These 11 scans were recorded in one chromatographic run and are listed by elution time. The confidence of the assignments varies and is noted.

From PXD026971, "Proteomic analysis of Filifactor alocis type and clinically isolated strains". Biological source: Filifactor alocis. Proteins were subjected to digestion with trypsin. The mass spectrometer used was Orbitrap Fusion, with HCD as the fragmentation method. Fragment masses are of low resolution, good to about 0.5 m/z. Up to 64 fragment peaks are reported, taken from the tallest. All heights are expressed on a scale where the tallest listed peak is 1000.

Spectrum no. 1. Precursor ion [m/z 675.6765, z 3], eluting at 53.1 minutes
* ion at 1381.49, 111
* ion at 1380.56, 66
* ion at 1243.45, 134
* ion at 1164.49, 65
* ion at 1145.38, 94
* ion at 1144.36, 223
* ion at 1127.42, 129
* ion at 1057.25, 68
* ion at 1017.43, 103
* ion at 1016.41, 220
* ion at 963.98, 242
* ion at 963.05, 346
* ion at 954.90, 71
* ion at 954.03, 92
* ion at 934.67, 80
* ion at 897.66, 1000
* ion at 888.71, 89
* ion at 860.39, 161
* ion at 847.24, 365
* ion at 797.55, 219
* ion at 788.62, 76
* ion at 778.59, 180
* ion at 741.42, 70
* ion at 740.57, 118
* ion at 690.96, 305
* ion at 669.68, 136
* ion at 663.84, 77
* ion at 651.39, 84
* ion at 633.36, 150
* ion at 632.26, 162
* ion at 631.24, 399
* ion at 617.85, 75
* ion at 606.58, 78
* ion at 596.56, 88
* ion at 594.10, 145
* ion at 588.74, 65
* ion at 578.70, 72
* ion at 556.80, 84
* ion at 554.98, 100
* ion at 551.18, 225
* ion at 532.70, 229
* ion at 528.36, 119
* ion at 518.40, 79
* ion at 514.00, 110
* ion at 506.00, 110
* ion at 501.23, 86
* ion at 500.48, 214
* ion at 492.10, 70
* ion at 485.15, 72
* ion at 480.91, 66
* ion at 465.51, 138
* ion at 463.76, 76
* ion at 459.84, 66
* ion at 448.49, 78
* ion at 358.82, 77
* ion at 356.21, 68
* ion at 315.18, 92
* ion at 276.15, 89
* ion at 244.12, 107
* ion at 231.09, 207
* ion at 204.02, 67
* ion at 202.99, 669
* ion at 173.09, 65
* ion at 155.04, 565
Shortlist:
* VMTVNVHVQGVTQPEEEK isolated at M+1 | firm
Theoretical neutral mass: 2023.0044 Da | Bonds covered: 12 of 17 | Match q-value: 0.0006 | Neutral mass: 2024.008 Da (M+1 peak)
Fragment assignments: y(2) (276.15), y(5) (631.24), y(7) (860.39), y(9) (1016.41), y(10) (1144.36), y(11) (1243.45), y(12) (1380.56), y(12)++ (690.96), y(13)++ (740.57), y(14)++ (797.55), y(15)++ (847.24), y(16)++ (897.66), y(17)++ (963.05), b(2) (231.09), b(11) (1164.49), y(10)-NH3 (1127.42), y(17)-H2O++ (954.03), a(2) (202.99), precursor-H2O+++ (669.68), y(5) 13C (632.26), y(9) 13C (1017.43), y(10) 13C (1145.38)

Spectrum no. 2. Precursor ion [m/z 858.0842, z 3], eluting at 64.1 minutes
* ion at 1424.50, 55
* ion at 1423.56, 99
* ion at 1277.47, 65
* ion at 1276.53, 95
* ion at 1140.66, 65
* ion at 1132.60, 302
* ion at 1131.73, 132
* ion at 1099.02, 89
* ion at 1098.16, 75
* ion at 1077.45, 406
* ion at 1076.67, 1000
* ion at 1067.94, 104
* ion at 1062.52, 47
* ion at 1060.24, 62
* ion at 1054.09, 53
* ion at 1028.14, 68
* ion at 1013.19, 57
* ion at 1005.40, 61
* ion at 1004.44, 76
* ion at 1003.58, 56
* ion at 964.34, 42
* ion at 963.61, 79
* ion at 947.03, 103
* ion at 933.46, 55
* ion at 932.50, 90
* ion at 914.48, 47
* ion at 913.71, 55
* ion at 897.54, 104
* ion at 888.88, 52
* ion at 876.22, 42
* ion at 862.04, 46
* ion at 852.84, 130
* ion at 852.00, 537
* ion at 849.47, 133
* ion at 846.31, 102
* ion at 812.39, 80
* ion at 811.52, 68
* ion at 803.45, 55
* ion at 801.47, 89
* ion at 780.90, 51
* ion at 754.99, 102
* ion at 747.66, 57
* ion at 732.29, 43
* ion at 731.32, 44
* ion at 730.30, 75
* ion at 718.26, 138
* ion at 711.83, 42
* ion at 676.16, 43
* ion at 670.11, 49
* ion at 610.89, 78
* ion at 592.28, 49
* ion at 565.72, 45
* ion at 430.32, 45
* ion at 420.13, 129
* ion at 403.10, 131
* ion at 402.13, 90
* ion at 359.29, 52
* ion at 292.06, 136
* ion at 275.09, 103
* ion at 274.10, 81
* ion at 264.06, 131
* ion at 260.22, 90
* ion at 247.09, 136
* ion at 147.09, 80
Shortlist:
* QYQPEVEHHFSEQMANSVAVLK isolated at M+1 | firm
Theoretical neutral mass: 2570.2224 Da | Bonds covered: 15 of 21 | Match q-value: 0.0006 | Neutral mass: 2571.231 Da (M+1 peak)
Fragment assignments: y(1) (147.09), y(2) (260.22), y(3) (359.29), y(4) (430.32), y(7) (730.30), y(8) (801.47), y(9) (932.50), y(12) (1276.53), y(13) (1423.56), y(14)++ (780.90), y(15)++ (849.47), y(17)++ (963.61), y(18)++ (1028.14), y(19)++ (1076.67), y(19)+++ (718.26), y(20)++ (1140.66), b(2) (292.06), b(3) (420.13), y(20)-H2O++ (1131.73), b(2)-H2O (274.10), b(2)-NH3 (275.09), b(3)-H2O (402.13), b(3)-NH3 (403.10), b(18)-H2O++ (1062.52), a(2) (264.06), a(7) (846.31), y(20)-H2O+++ or y(20)-NH3+++ (754.99), y(19)-NH3++ or y(19)-H2O++ (1067.94), precursor-H2O+++ (852.00), y(7) 13C (731.32), y(9) 13C (933.46), y(13) 13C (1424.50)

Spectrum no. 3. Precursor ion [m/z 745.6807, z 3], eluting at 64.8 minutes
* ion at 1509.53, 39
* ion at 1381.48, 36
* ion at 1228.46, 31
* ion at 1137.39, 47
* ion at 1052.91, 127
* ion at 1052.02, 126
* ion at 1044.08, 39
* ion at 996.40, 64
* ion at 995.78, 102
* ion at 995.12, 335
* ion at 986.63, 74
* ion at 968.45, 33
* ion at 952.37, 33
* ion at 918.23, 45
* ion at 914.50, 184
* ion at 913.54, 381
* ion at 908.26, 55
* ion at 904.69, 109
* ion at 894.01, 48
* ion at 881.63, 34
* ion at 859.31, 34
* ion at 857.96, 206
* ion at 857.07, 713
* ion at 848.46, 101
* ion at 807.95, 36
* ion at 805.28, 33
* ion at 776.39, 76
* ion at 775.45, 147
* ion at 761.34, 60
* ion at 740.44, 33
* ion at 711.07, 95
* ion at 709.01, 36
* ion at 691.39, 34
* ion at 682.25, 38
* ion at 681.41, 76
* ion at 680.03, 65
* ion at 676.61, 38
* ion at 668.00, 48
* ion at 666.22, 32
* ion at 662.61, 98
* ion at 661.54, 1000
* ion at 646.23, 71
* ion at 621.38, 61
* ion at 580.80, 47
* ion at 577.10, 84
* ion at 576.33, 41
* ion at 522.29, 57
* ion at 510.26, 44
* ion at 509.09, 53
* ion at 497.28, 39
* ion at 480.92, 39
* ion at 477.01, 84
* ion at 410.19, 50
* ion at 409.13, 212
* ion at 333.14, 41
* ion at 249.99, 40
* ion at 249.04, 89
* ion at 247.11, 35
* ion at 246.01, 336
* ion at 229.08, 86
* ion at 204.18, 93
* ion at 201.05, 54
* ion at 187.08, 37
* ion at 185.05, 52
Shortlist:
* MNYIYEENRIFANNEEGK isolated at M+1 | firm
Theoretical neutral mass: 2233.0110 Da | Bonds covered: 12 of 17 | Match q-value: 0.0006 | Neutral mass: 2234.020 Da (M+1 peak)
Fragment assignments: y(2) (204.18), y(3) (333.14), y(5) (576.33), y(7) (761.34), y(8) (908.26), y(11)++ (646.23), y(12)++ (711.07), y(13)++ (775.45), y(14)++ (857.07), y(15)++ (913.54), y(16)++ (995.12), y(17)++ (1052.02), b(2) (246.01), b(3) (409.13), b(4) (522.29), y(2)-NH3 (187.08), y(15)-H2O++ (904.69), b(2)-NH3 (229.08), b(3) 13C (410.19)

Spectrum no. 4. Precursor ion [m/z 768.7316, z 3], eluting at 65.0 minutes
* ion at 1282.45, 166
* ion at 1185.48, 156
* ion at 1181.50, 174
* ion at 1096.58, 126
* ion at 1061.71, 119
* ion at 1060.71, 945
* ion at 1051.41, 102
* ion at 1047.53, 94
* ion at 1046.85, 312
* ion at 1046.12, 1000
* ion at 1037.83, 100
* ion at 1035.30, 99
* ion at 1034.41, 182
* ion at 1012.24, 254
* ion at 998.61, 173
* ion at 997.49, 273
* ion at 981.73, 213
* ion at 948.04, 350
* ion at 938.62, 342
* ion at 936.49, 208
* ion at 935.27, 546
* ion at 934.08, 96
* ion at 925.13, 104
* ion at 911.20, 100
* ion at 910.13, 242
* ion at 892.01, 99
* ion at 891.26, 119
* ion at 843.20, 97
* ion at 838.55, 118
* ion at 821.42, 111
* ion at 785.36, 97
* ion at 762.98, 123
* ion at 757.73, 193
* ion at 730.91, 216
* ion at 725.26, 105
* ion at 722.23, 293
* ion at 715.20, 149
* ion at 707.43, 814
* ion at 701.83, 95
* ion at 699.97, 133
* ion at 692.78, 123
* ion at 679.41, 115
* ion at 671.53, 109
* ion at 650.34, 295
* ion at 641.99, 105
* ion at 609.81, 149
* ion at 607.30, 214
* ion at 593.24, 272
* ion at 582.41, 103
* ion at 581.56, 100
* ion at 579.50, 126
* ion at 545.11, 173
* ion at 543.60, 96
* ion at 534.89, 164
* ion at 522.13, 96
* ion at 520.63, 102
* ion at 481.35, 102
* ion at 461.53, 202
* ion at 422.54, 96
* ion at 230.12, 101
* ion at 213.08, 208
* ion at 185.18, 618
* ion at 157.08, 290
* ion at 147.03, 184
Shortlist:
* LVEIIRGEMTSDDAHNLVYK isolated at M+1 | firm
Theoretical neutral mass: 2302.1627 Da | Bonds covered: 9 of 19 | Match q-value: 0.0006 | Neutral mass: 2303.173 Da (M+1 peak)
Fragment assignments: y(1) (147.03), y(4) (522.13), y(10)++ (581.56), y(15)+++ (579.50), y(16)++ (925.13), y(17)++ (981.73), y(18)++ (1046.12), b(2) (213.08), b(16)++ (891.26), b(17)++ (948.04), b(18)++ (997.49), b(6)-NH3 (707.43), a(2) (185.18)

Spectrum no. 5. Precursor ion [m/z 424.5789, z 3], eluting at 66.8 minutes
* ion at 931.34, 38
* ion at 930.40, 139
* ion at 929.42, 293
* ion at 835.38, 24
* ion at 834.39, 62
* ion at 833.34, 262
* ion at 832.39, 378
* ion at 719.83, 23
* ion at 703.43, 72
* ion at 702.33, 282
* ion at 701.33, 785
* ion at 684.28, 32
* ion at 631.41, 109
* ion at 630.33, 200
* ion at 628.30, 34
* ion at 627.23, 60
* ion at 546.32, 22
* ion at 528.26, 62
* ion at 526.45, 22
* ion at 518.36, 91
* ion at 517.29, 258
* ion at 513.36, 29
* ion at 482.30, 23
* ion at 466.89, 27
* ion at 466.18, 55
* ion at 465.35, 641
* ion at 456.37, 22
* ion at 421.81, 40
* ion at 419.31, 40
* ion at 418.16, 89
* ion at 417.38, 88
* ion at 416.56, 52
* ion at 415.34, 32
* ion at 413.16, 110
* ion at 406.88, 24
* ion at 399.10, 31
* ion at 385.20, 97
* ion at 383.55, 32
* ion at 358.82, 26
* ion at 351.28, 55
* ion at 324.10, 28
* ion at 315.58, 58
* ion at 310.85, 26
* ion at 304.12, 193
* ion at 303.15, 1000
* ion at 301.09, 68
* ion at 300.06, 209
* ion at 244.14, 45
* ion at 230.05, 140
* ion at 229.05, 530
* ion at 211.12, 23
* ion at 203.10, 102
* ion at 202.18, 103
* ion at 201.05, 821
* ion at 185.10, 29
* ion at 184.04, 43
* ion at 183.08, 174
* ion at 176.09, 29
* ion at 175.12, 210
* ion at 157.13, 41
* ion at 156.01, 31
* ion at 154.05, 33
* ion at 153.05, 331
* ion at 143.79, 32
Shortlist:
* LDIPMAIVDKR isolated at M+1 | firm
Theoretical neutral mass: 1269.7115 Da | Bonds covered: 9 of 10 | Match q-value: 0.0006 | Neutral mass: 1270.715 Da (M+1 peak)
Fragment assignments: y(1) (175.12), y(2) (303.15), y(3) (418.16), y(4) (517.29), y(5) (630.33), y(5)++ (315.58), y(6) (701.33), y(6)++ (351.28), y(7) (832.39), y(8) (929.42), y(8)++ (465.35), b(2) (229.05), b(3)-H2O (324.10), a(2) (201.05), y(4) 13C (518.36), y(5) 13C (631.41), y(6) 13C (702.33), y(7) 13C (833.34), y(8) 13C (930.40)

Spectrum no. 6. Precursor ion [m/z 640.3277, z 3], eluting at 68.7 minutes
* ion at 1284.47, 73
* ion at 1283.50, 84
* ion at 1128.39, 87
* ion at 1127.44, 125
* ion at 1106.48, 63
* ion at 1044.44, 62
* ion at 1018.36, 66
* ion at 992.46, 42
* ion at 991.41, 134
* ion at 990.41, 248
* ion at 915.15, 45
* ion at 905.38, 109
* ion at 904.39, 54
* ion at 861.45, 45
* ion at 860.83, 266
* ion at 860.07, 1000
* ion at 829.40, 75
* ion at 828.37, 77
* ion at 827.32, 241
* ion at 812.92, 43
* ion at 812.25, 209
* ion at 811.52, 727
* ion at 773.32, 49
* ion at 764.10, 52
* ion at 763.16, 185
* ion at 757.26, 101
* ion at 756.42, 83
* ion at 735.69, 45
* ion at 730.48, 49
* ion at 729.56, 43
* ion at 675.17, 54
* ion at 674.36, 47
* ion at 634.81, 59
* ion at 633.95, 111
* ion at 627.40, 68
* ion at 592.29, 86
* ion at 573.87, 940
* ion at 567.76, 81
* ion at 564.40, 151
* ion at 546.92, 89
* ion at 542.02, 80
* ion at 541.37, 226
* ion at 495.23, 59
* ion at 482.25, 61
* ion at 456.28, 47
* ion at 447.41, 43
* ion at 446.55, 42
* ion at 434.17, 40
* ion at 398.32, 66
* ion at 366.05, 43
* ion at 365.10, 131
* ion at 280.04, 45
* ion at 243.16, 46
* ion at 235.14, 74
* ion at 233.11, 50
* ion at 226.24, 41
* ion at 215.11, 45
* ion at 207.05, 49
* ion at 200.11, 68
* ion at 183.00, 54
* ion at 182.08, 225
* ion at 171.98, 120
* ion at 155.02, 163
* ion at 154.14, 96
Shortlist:
* QAPPGAIGVHYAETGFFR isolated at M+1 | firm
Theoretical neutral mass: 1916.9533 Da | Bonds covered: 10 of 17 | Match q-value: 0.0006 | Neutral mass: 1917.961 Da (M+1 peak)
Fragment assignments: y(3)++ (235.14), y(5) (627.40), y(6) (756.42), y(7) (827.32), y(8) (990.41), y(9) (1127.44), y(9)++ (564.40), y(11) (1283.50), y(14)++ (763.16), y(15)++ (811.52), y(15)+++ (541.37), y(16)++ (860.07), y(16)+++ (573.87), b(2) (200.11), b(2)-H2O (182.08), b(3)-NH3 (280.04), b(5)-NH3 (434.17), b(8)-H2O (674.36), b(9)-H2O (773.32), a(2) (171.98), y(7) 13C (828.37), y(8) 13C (991.41), y(9) 13C (1128.39), y(11) 13C (1284.47)

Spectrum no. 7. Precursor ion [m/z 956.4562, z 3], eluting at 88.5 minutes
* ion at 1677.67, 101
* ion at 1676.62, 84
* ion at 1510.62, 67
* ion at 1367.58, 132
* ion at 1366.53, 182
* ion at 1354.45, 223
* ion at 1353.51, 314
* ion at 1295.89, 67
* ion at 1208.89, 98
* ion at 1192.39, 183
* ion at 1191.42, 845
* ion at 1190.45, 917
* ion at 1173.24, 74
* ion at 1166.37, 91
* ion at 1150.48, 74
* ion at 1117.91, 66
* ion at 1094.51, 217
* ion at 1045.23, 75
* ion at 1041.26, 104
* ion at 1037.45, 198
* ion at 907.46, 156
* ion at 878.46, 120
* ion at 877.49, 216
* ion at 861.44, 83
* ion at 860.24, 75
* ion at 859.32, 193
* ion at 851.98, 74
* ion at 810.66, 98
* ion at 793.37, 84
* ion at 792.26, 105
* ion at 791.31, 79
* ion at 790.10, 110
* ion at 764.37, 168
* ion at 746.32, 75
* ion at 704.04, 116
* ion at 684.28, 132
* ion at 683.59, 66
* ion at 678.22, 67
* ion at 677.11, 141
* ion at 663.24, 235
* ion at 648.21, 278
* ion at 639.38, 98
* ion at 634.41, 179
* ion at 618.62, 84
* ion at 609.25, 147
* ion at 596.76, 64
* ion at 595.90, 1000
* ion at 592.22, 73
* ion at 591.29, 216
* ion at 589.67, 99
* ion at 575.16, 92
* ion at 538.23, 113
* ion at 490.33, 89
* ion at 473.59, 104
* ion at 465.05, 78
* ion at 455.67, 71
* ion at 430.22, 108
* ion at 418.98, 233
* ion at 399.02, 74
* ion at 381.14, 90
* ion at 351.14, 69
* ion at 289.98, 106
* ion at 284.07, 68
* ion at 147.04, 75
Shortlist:
* NHVNVVTIC[Carbamidomethyl]EEAFYPWDSNPIYAK isolated at M+1 | firm
Theoretical neutral mass: 2865.3432 Da | Bonds covered: 16 of 23 | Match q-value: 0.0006 | Neutral mass: 2866.347 Da (M+1 peak)
Fragment assignments: y(1) (147.04), y(3) (381.14), y(5) (591.29), y(7) (792.26), y(8) (907.46), y(10) (1190.45), y(10)++ (595.90), y(11) (1353.51), b(3) (351.14), b(4) (465.05), b(6) (663.24), b(7) (764.37), b(8) (877.49), b(9) (1037.45), b(10) (1166.37), b(11)++ (648.21), b(12) (1366.53), b(12)++ (684.28), b(14) (1676.62), b(7)-H2O (746.32), b(8)-H2O (859.32), y(5) 13C (592.22), b(8)-H2O 13C (860.24), b(8) 13C (878.46), y(10) 13C (1191.42), y(11) 13C (1354.45), b(12) 13C (1367.58), b(14) 13C (1677.67)

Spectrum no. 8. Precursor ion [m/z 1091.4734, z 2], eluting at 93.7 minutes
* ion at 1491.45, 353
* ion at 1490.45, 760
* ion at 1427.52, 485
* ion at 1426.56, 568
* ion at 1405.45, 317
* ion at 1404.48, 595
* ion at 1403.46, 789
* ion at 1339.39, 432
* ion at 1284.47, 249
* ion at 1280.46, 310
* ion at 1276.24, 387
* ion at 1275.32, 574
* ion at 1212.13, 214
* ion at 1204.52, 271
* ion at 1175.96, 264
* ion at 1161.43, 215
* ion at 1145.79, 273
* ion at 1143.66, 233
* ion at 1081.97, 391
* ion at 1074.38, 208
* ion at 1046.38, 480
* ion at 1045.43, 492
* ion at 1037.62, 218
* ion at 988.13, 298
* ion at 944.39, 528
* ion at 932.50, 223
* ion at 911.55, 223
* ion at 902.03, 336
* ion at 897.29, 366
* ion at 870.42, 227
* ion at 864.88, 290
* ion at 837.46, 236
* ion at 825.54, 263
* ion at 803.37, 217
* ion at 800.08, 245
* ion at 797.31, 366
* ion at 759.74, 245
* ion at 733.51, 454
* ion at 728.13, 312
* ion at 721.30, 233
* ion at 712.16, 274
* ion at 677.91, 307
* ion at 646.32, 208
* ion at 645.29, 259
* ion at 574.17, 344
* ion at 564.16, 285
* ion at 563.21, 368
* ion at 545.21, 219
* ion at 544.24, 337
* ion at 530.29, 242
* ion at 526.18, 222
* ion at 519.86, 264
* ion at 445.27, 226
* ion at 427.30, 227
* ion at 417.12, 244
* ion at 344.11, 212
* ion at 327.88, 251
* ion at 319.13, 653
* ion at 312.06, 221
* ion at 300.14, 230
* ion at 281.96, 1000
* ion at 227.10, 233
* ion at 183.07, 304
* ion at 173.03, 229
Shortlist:
* VTVEDFSGADDTFSM[Oxidation]LMGDK isolated at M+1 | fair
* VTVEDFSGADDTFSMLM[Oxidation]GDK isolated at M+1 | speculative
The site of the modification is ambiguous.
Neutral mass: 2180.932 Da (M+1 peak)
Fragment assignments under the best match: y(3) (319.13), y(5) (563.21), y(7) (797.31), y(8) (944.39), y(9) (1045.43), y(11) (1275.32), y(13) (1403.46), y(14) (1490.45), b(3) (300.14), b(5) (544.24), y(17)-H2O++ (932.50), b(2)-H2O (183.07), b(5)-H2O (526.18), a(2) (173.03), precursor-H2O++ (1081.97), y(11) 13C (1276.24), y(13) 13C (1404.48), y(14) 13C (1491.45)

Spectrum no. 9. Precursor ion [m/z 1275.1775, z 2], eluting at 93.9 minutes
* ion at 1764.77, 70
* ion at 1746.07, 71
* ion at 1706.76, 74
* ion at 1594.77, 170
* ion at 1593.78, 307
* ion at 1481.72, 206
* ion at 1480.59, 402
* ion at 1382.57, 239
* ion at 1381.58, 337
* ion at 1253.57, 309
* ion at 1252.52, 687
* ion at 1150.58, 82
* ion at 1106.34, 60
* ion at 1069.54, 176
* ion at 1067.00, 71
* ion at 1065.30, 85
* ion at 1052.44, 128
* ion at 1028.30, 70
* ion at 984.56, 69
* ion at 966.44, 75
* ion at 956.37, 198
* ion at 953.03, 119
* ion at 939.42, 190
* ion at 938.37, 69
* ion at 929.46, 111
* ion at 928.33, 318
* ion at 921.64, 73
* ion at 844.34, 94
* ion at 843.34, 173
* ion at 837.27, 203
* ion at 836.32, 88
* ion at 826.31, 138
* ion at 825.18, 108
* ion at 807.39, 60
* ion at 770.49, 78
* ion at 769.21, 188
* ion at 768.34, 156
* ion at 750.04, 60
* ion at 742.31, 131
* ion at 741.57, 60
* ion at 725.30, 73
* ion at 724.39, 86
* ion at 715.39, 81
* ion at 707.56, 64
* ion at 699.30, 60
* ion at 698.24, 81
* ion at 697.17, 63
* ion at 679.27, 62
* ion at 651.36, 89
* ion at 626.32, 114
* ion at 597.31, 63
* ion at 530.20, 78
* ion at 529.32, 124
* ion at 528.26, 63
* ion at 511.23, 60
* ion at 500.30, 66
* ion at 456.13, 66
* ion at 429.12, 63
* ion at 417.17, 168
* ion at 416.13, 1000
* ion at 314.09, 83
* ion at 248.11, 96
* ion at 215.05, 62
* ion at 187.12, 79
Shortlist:
* N[Deamidated]VVDANTAGIIVEPVQGEGGVIPATK | good
Theoretical neutral mass: 2548.3384 Da | Bonds covered: 15 of 25 | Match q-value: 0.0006 | Neutral mass: 2548.340 Da
Fragment assignments: y(2) (248.11), y(4) (416.13), y(5) (529.32), y(8) (742.31), y(10) (928.33), y(13) (1252.52), y(14) (1381.58), y(15) (1480.59), y(16) (1593.78), y(17) (1706.76), b(2) (215.05), b(3) (314.09), b(4) (429.12), b(5) (500.30), b(7) (715.39), b(9) (843.34), b(10) (956.37), b(11) (1069.54), y(5)-H2O (511.23), y(8)-H2O (724.39), b(6)-NH3 (597.31), b(7)-H2O (697.17), b(7)-NH3 (698.24), b(8)-H2O (768.34), b(8)-NH3 (769.21), b(9)-H2O (825.18), b(9)-NH3 (826.31), b(10)-H2O (938.37), b(10)-NH3 (939.42), b(11)-NH3 (1052.44), b(12)-H2O (1150.58), a(2) (187.12), y(4) 13C (417.17), b(9) 13C (844.34), y(10) 13C (929.46), y(13) 13C (1253.57), y(14) 13C (1382.57), y(15) 13C (1481.72), y(16) 13C (1594.77)

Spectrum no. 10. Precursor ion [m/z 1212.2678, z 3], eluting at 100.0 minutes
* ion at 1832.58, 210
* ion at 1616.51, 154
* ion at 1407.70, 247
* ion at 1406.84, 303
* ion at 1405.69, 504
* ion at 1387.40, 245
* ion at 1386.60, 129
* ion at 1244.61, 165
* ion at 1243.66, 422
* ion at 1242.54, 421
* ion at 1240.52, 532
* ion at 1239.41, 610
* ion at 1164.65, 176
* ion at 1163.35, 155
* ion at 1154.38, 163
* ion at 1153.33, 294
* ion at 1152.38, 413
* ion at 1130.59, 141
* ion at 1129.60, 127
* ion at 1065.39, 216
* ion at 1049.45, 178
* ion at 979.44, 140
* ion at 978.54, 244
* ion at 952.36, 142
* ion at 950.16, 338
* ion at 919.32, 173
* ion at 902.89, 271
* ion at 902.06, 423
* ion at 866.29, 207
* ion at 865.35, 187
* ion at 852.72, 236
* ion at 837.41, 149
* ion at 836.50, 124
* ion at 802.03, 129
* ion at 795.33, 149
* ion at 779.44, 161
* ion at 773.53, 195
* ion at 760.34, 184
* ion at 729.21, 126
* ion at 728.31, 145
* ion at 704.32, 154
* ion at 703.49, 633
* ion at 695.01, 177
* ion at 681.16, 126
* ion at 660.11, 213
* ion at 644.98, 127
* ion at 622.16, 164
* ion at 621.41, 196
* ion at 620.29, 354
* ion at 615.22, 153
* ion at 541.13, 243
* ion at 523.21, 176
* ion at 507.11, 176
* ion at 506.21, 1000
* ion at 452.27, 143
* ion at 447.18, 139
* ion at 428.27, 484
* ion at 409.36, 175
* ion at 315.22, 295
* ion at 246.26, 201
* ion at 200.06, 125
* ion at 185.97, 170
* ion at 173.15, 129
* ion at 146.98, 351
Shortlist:
* SLNLLSYKPIIYIANVSEDN[Deamidated]FSSDNSENPYVK | fair
Neutral mass: 3633.782 Da
Fragment assignments: y(1) (146.98), y(4) (506.21), y(5) (620.29), y(8) (950.16), y(9) (1065.39), y(10) (1152.38), y(11) (1239.41), y(12) (1386.60), y(14) (1616.51), y(16) (1832.58), b(4) (428.27), b(5) (541.13), b(8) (919.32), b(10) (1129.60), b(12) (1405.69), b(12)++ (703.49), b(13)++ (760.34), b(14)++ (795.33), b(16)++ (902.06), b(5)-H2O (523.21), b(11) or b(22)++ (1242.54), y(4) 13C (507.11), y(10) 13C (1153.33), y(11) 13C (1240.52), b(12) 13C (1406.84)

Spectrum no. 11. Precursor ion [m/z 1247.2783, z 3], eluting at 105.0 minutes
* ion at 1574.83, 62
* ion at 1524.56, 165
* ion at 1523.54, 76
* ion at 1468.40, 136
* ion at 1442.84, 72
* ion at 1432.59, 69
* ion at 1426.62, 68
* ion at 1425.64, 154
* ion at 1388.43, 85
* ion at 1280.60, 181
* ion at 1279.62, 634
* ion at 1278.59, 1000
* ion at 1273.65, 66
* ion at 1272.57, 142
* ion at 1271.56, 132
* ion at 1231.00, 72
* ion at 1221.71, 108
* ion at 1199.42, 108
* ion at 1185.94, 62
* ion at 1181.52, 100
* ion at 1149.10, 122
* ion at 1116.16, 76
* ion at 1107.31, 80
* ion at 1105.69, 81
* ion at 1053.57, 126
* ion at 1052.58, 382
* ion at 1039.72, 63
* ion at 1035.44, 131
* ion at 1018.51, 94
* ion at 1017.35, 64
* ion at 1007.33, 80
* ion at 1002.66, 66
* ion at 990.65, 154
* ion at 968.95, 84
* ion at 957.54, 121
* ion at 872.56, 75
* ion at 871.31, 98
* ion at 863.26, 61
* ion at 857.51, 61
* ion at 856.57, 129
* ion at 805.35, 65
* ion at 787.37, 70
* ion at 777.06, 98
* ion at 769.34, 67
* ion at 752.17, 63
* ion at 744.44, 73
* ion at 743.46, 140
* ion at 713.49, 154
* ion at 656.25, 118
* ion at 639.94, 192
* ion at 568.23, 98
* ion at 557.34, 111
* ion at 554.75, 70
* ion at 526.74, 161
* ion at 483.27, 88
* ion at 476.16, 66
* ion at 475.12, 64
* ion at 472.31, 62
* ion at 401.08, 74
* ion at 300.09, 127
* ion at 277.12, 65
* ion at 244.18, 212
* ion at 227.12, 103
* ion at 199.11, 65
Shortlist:
* DTTTGDTLC[Carbamidomethyl]DPAHPIILESM[Oxidation]EFPEPVISVAIEPK isolated at M+1 | good
Theoretical neutral mass: 3737.8056 Da | Bonds covered: 14 of 33 | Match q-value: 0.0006 | Neutral mass: 3738.813 Da (M+1 peak)
Fragment assignments: y(2) (244.18), y(5) (557.34), y(6) (656.25), y(7) (743.46), y(8) (856.57), y(10) (1052.58), y(10)++ (526.74), y(11) (1181.52), y(12) (1278.59), y(12)++ (639.94), y(13) (1425.64), y(13)++ (713.49), y(27)++ (1524.56), y(28)++ (1574.83), b(5) (476.16), b(8) (805.35), b(9)++ (483.27), b(22)++ (1231.00), y(2)-NH3 (227.12), y(10)-NH3 (1035.44), b(2)-H2O (199.11), b(3)-H2O (300.09), b(4)-H2O (401.08), b(8)-H2O (787.37), y(7) 13C (744.44), y(8) 13C (857.51), y(10) 13C (1053.57), y(13) 13C (1426.62)